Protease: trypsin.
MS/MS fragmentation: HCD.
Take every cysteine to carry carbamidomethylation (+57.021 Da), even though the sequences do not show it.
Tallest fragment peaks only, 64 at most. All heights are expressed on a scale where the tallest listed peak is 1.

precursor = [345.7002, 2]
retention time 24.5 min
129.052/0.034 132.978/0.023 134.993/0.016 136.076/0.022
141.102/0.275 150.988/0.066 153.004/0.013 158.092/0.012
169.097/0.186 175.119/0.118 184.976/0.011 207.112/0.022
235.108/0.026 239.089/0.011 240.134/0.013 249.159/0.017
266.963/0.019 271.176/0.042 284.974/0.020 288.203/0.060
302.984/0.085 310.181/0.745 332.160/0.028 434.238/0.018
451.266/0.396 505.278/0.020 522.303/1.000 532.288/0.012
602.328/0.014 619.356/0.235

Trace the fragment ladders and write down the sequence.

A neutral mass of 689.386 Da follows from the precursor at m/z 345.7002 with charge 2+.

In the y series, reading runs from the C-terminus and begins at water plus a proton (19.018):
y1 175.119: +156.101 = R
y2 288.203: +113.084 = L/I
y3 451.266: +163.063 = Y
y4 522.303: +71.037 = A
y5 619.356: +97.053 = P
Last y -> MH+ (whole peptide): 71.04 = A

b ions, from the N-terminus, starting at a proton (1.007):
b2 169.097: +168.090 = a gap that could be A + P
b3 240.134: +71.037 = A
Subtract the last b ion from the whole peptide (MH+, less water): 432.25 = a gap, not read here

The matching sequence is APAYIR, which has a calculated mass of 689.386 Da. Note that the steps do not separate L from I.

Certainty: very strong, 99%
Annotation: 136.076 Imm-Y | 141.102 a2 | 158.092 y1-NH3 | 169.097 b2 | 175.119 y1 | 207.112 internal AY-CO | 235.108 internal AY | 240.134 b3 | 271.176 y2-NH3 | 288.203 y2 | 310.181 y5++ | 332.160 internal PAY | 434.238 y3-NH3 | 451.266 y3 | 505.278 y4-NH3 | 522.303 y4 | 602.328 y5-NH3 | 619.356 y5